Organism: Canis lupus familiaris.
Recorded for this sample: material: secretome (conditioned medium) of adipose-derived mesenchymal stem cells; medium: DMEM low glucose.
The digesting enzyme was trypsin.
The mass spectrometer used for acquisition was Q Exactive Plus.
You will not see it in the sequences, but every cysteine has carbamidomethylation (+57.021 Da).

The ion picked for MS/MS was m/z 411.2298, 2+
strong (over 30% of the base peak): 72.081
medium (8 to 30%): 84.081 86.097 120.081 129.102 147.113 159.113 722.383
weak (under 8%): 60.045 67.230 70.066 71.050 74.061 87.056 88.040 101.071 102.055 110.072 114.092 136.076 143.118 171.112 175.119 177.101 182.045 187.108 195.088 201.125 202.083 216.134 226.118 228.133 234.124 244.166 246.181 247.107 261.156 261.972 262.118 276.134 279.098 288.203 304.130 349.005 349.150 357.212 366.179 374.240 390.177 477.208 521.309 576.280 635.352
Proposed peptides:
1. VSNFQVK	0.99
Mods: none; Elemental formula: C37H60N10O11; Theoretical neutral mass: 820.4443 Da; Precursor error: +0.9 ppm; Cleavages seen: 6 of 6; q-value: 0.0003; Order not fixed by the main ion series: none
Peak annotations: imm. V at 72.08 | a2 at 159.11 | y1-H2O at 129.10 | y6 at 722.38 | imm. K-NH3 at 84.08 | y1 at 147.11 | imm. F at 120.08 | b2 at 187.11 | imm. Q at 101.07 | SN internal at 202.08 | FQ internal at 276.13 | SNF internal at 349.15 | y2 at 246.18 | NFQ internal at 390.18 | y5 at 635.35 | imm. N at 87.06 | imm. S at 60.05 | y3-NH3 at 357.21 | y4 at 521.31 | SNFQ internal at 477.21 | y3 at 374.24 | y4++ at 261.16 | NF internal at 262.12 | QV internal at 228.13 | NF-CO internal at 234.12 | b5 at 576.28